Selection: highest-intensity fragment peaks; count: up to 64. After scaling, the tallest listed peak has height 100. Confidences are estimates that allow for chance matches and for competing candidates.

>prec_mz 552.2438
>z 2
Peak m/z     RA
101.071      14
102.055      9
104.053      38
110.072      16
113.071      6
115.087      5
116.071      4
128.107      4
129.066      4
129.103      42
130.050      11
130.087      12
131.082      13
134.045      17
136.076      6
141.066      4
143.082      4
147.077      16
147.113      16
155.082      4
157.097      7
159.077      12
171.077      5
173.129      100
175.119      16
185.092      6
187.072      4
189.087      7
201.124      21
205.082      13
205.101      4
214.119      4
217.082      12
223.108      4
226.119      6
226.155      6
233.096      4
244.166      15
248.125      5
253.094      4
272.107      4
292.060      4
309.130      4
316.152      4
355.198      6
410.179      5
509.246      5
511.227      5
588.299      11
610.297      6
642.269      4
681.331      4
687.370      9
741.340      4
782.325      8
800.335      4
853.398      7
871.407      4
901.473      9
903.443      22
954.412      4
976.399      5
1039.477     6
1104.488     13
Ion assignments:
134.05	y1
205.08	y2
159.08	b2
800.34	b8
187.07	y2-18
141.07	b2-18
272.11	b3-18
782.33	b8-18
131.08	a2
309.13	internal GHN
410.18	internal TGHN
104.05	immonium M
110.07	immonium H
Leading candidate: GTMTTGHNVAD - 60%
Neutral mass: 1102.473 Da

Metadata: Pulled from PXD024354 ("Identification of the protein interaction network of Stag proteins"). Sample species: Homo sapiens. Experimental condition: strain: HCT116 RAD21-mAID-mClover OsTIR1; material: chromatin-bound protein immunoprecipitate. The protease here was trypsin. Instrument for these spectra: Q Exactive. Fragment m/z values are singly charged equivalents where a charge could be assigned, and as recorded otherwise.